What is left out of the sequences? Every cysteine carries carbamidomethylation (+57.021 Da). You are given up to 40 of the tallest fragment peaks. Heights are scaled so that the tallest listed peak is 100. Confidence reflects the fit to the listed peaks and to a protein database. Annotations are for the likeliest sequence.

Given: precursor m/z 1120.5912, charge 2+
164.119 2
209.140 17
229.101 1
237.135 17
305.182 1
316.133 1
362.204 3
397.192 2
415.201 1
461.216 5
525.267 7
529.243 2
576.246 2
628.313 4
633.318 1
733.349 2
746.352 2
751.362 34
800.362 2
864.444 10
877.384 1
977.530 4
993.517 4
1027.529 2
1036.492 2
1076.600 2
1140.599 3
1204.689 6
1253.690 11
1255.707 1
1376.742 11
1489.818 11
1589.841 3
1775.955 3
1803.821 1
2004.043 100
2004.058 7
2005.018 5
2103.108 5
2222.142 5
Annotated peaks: y3 (305.182) | y4 (362.204) | y5 (525.267) | y7 (751.362) | y9 (977.530) | y10 (1076.600) | y11 (1204.689) | y15 (1589.841) | y17 (1775.955) | y19 (2004.043) | y20 (2103.108) | b2 (237.135) | b8 (864.444) | b10 (1036.492) | b13 (1376.742) | b14 (1489.818) | y7-H2O (733.349) | y19-H2O++ (993.517) | b6-H2O (633.318) | a2 (209.140) | int(PM) (229.101) | int(PMS) (316.133) | int(VPMS) (415.201) | int(PMSVN) (529.243) | int(PMSVNV) (628.313)
Leading candidate: HVPMSVNVGDKVLLPEYGGTK
Confidence: 0.99
Modifications: none
Molecular formula: C100H162N26O30S
Theoretical neutral mass: 2239.1671 Da
Mass error: +0.3 ppm
Intensity explained: 83%
Backbone bonds with an ion: 13 of 20
Source protein: 10 kDa heat shock protein, mitochondrial (NEMVEDRAFT_v1g178050, A7RHS8)
Protein positions: 59-79
Taxon: Nematostella vectensis
Precursor neutral mass: 2239.168 Da
Order not fixed by the main ion series: P3-M4, S5-V6, N7-V8, G9-D10, P15-E16, G19-K21

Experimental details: The specimen is from Nematostella vectensis. Digestion: trypsin. The mass spectrometer used for acquisition was Q Exactive. Processing: isotope clusters collapsed and converted to charge 1; other peaks left as measured.